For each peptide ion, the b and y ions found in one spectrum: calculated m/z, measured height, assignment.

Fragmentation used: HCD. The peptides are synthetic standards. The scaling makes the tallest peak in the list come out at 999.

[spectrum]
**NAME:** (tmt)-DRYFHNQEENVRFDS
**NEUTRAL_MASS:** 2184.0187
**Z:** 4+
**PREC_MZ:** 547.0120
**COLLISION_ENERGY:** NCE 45
| Peak m/z | intensity | annotation |
| ---: | ---: | ---: |
| 106.0499 | 120 | y1+ |
| 221.0768 | 40 | y2+ |
| 251.1528 | 260 | b2++ |
| 316.8345 | 100 | b5+++ |
| 332.6844 | 140 | b3++ |
| 345.1971 | 160 | b1+ |
| 354.8488 | 430 | b6+++ |
| 368.1452 | 30 | y3+ |
| 397.5350 | 70 | b7+++ |
| 406.2186 | 310 | b4++ |
| 474.7481 | 999 | b5++ |
| 501.2982 | 40 | b2+ |
| 524.2463 | 200 | y4+ |
| 531.7695 | 639 | b6++ |
| 595.7988 | 170 | b7++ |
| 623.3148 | 190 | y5+ |
| 660.3201 | 90 | b8++ |
| 664.3616 | 50 | b3+ |
| 724.8414 | 30 | b9++ |
| 737.3577 | 270 | y6+ |
| 781.8629 | 30 | b10++ |
| 811.4300 | 110 | b4+ |
| 866.4003 | 140 | y7+ |
| 948.4889 | 20 | b5+ |
| 995.4429 | 50 | y8+ |

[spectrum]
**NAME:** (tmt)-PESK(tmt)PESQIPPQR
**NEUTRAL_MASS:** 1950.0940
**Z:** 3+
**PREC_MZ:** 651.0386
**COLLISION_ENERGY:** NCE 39
| Peak m/z | intensity | annotation |
| ---: | ---: | ---: |
| 175.1190 | 999 | y1+ |
| 303.1775 | 80 | y2+ |
| 400.2303 | 150 | y3+ |
| 450.7814 | 230 | b4++ |
| 456.2656 | 340 | b2+ |
| 497.2831 | 749 | y4+ |
| 543.2976 | 170 | b3+ |
| 563.8290 | 170 | b6++ |
| 607.3451 | 140 | b7++ |
| 610.3671 | 120 | y5+ |
| 671.3744 | 360 | b8++ |
| 727.9164 | 50 | b9++ |
| 738.4257 | 50 | y6+ |
| 748.4252 | 30 | y11++ |
| 825.4577 | 190 | y7+ |
| 954.5003 | 40 | y8+ |
| 1051.5531 | 330 | y9+ |

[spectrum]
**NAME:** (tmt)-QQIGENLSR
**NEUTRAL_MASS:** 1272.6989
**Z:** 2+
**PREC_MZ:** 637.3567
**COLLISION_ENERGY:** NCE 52
| Peak m/z | intensity | annotation |
| ---: | ---: | ---: |
| 175.1190 | 999 | y1+ |
| 262.1510 | 150 | y2+ |
| 358.2288 | 779 | b1+ |
| 486.2874 | 759 | b2+ |
| 489.2780 | 150 | y4+ |
| 599.3714 | 140 | b3+ |
| 656.3929 | 190 | b4+ |
| 675.3420 | 50 | y6+ |
| 785.4355 | 110 | b5+ |
| 788.4261 | 20 | y7+ |
| 899.4784 | 70 | b6+ |
| 916.4847 | 10 | y8+ |

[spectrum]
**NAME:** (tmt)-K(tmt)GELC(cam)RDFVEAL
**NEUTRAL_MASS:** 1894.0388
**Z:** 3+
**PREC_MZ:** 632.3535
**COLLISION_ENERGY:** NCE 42
| Peak m/z | intensity | annotation |
| ---: | ---: | ---: |
| 132.1019 | 999 | y1+ |
| 203.1390 | 473 | y2+ |
| 294.2177 | 184 | b1++ |
| 322.7284 | 79 | b2++ |
| 387.2497 | 684 | b3++ |
| 443.7917 | 421 | b4++ |
| 523.8071 | 368 | b5++ |
| 587.4281 | 131 | b1+ |
| 601.8576 | 263 | b6++ |
| 659.3711 | 710 | b7++ |
| 732.9053 | 263 | b8++ |
| 773.4922 | 79 | b3+ |
| 782.4395 | 184 | b9++ |
| 846.9608 | 184 | b10++ |
| 849.4465 | 53 | y7+ |
| 1009.4772 | 53 | y8+ |
| 1122.5612 | 79 | y9+ |
| 1308.6252 | 79 | y11+ |

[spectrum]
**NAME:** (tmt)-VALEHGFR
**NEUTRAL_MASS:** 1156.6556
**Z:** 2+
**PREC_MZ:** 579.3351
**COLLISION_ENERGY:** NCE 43
| Peak m/z | intensity | annotation |
| ---: | ---: | ---: |
| 175.1190 | 789 | y1+ |
| 322.1874 | 70 | y2+ |
| 329.2386 | 500 | b1+ |
| 379.2088 | 130 | y3+ |
| 390.2343 | 400 | b5++ |
| 400.2757 | 529 | b2+ |
| 418.7450 | 200 | b6++ |
| 513.3598 | 480 | b3+ |
| 516.2678 | 639 | y4+ |
| 642.4024 | 999 | b4+ |
| 645.3104 | 50 | y5+ |
| 758.3944 | 80 | y6+ |
| 829.4315 | 310 | y7+ |
| 836.4828 | 80 | b6+ |

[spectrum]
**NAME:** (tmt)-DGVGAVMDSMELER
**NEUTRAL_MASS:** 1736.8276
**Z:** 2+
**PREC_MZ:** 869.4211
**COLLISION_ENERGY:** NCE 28
| Peak m/z | intensity | annotation |
| ---: | ---: | ---: |
| 175.1190 | 470 | y1+ |
| 304.1616 | 40 | y2+ |
| 345.1971 | 559 | b1+ |
| 402.2186 | 180 | b2+ |
| 417.2456 | 220 | y3+ |
| 501.2870 | 430 | b3+ |
| 558.3085 | 110 | b4+ |
| 629.3456 | 270 | b5+ |
| 728.4140 | 260 | b6+ |
| 764.3607 | 999 | y6+ |
| 859.4545 | 130 | b7+ |
| 879.3876 | 70 | y7+ |
| 974.4814 | 689 | b8+ |
| 1061.5134 | 80 | b9+ |
| 1109.4966 | 80 | y9+ |
| 1180.5337 | 40 | y10+ |
| 1192.5540 | 50 | b10+ |
| 1237.5552 | 230 | y11+ |
| 1321.5966 | 130 | b11+ |
| 1393.6450 | 250 | y13+ |
| 1434.6807 | 60 | b12+ |
| 1563.7233 | 90 | b13+ |

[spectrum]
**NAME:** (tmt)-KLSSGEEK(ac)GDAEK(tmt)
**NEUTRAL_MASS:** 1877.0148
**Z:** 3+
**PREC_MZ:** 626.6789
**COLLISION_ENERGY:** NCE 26
| Peak m/z | intensity | annotation |
| ---: | ---: | ---: |
| 376.2757 | 500 | y1+ |
| 416.2423 | 70 | b6++ |
| 459.7583 | 150 | y6++ |
| 471.3492 | 180 | b2+ |
| 505.3183 | 420 | y2+ |
| 524.2796 | 80 | y7++ |
| 558.3813 | 60 | b3+ |
| 565.8163 | 270 | b8++ |
| 576.3555 | 440 | y3+ |
| 594.3271 | 90 | b9++ |
| 645.4133 | 120 | b4+ |
| 651.8406 | 130 | b10++ |
| 687.3591 | 90 | b11++ |
| 691.3824 | 290 | y4+ |
| 748.4039 | 999 | y5+ |
| 831.4774 | 220 | b6+ |
| 918.5094 | 80 | y6+ |
| 960.5200 | 190 | b7+ |

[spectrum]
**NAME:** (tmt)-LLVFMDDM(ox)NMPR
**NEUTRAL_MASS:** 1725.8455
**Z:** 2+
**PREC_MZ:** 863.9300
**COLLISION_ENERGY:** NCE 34
| Peak m/z | intensity | annotation |
| ---: | ---: | ---: |
| 175.1190 | 70 | y1+ |
| 272.1717 | 240 | y2+ |
| 343.2543 | 999 | b1+ |
| 403.2122 | 70 | y3+ |
| 456.3383 | 859 | b2+ |
| 517.2551 | 60 | y4+ |
| 555.4067 | 719 | b3+ |
| 664.2905 | 240 | y5+ |
| 702.4752 | 300 | b4+ |
| 779.3174 | 190 | y6+ |
| 833.5156 | 140 | b5+ |
| 894.3444 | 40 | y7+ |
| 948.5426 | 330 | b6+ |
| 1025.3849 | 50 | y8+ |
| 1063.5696 | 330 | b7+ |
| 1172.4534 | 110 | y9+ |
| 1271.5217 | 70 | y10+ |
| 1324.6478 | 30 | b9+ |
| 1384.6058 | 80 | y11+ |
| 1455.6884 | 20 | b10+ |

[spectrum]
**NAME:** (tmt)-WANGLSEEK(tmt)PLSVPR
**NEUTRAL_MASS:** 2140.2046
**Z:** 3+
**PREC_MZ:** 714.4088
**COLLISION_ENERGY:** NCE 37
| Peak m/z | intensity | annotation |
| ---: | ---: | ---: |
| 175.1190 | 400 | y1+ |
| 272.1717 | 519 | y2+ |
| 371.2401 | 120 | y3+ |
| 416.2495 | 549 | b1+ |
| 458.2722 | 160 | y4+ |
| 487.2866 | 390 | b2+ |
| 513.3371 | 579 | y7++ |
| 571.3562 | 60 | y5+ |
| 577.8584 | 490 | y8++ |
| 601.3296 | 270 | b3+ |
| 642.3797 | 120 | y9++ |
| 658.3510 | 460 | b4+ |
| 668.4090 | 919 | y6+ |
| 685.8957 | 210 | y10++ |
| 737.4088 | 999 | b9++ |
| 742.4377 | 100 | y11++ |
| 770.9484 | 340 | y12++ |
| 771.4351 | 509 | b5+ |
| 785.9351 | 70 | b10++ |
| 827.9699 | 430 | y13++ |
| 842.4772 | 260 | b11++ |
| 858.4671 | 190 | b6+ |
| 863.4885 | 869 | y14++ |
| 885.9932 | 539 | b12++ |
| 935.5273 | 270 | b13++ |
| 984.0538 | 450 | b14++ |
| 987.5097 | 270 | b7+ |
| 1025.6669 | 140 | y7+ |
| 1116.5522 | 260 | b8+ |
| 1154.7095 | 110 | y8+ |
| 1283.7521 | 80 | y9+ |
| 1370.7841 | 210 | y10+ |
| 1483.8682 | 40 | y11+ |
| 1540.8896 | 70 | y12+ |

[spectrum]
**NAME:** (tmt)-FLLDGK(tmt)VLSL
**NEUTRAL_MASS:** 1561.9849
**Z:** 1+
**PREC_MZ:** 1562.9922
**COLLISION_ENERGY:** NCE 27
| Peak m/z | intensity | annotation |
| ---: | ---: | ---: |
| 490.3227 | 40 | b2+ |
| 603.4067 | 100 | b3+ |
| 718.4337 | 509 | b4+ |
| 788.5443 | 40 | y5+ |
| 845.5658 | 999 | y6+ |
| 960.5927 | 80 | y7+ |
| 1073.6768 | 80 | y8+ |
| 1132.7130 | 370 | b6+ |
| 1186.7609 | 100 | y9+ |
| 1231.7815 | 519 | b7+ |
| 1344.8655 | 559 | b8+ |
| 1431.8976 | 280 | b9+ |

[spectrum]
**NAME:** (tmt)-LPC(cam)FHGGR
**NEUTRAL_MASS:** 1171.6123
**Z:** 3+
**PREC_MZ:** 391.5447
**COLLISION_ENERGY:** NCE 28
| Peak m/z | intensity | annotation |
| ---: | ---: | ---: |
| 175.1190 | 90 | y1+ |
| 213.6140 | 559 | y4++ |
| 232.1404 | 40 | y2+ |
| 287.1483 | 90 | y5++ |
| 289.1619 | 999 | y3+ |
| 343.2543 | 769 | b1+ |
| 367.1636 | 30 | y6++ |
| 415.6899 | 330 | y7++ |
| 426.2208 | 819 | y4+ |
| 440.3070 | 50 | b2+ |
| 442.7361 | 60 | b5++ |
| 471.2469 | 20 | b6++ |
| 573.2892 | 220 | y5+ |
| 600.3377 | 480 | b3+ |
| 733.3198 | 50 | y6+ |
| 747.4061 | 240 | b4+ |
| 830.3726 | 50 | y7+ |

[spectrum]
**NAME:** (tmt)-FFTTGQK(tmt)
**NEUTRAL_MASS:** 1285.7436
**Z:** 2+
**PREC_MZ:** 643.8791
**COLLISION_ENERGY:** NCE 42
| Peak m/z | intensity | annotation |
| ---: | ---: | ---: |
| 376.2757 | 559 | y1+ |
| 377.2386 | 999 | b1+ |
| 504.3343 | 140 | y2+ |
| 524.3070 | 380 | b2+ |
| 561.3558 | 380 | y3+ |
| 625.3547 | 230 | b3+ |
| 662.4034 | 260 | y4+ |
| 726.4024 | 90 | b4+ |
| 763.4511 | 190 | y5+ |
| 783.4238 | 70 | b5+ |
| 910.5195 | 160 | y6+ |

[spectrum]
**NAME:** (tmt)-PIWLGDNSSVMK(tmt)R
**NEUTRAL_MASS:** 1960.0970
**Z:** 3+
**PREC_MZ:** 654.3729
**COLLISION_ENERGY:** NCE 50
| Peak m/z | intensity | annotation |
| ---: | ---: | ---: |
| 175.1190 | 849 | y1+ |
| 327.2230 | 130 | b1+ |
| 425.2625 | 30 | y5++ |
| 440.3070 | 999 | b2+ |
| 525.8000 | 70 | y7++ |
| 532.3768 | 50 | y2+ |
| 626.3864 | 480 | b3+ |
| 663.4174 | 30 | y3+ |
| 739.4704 | 90 | b4+ |
| 762.4857 | 30 | y4+ |
| 796.4919 | 60 | b5+ |
| 849.5178 | 30 | y5+ |
| 911.5188 | 90 | b6+ |
| 936.5498 | 40 | y6+ |
| 1050.5928 | 80 | y7+ |
| 1222.6411 | 50 | y9+ |
| 1335.7252 | 30 | y10+ |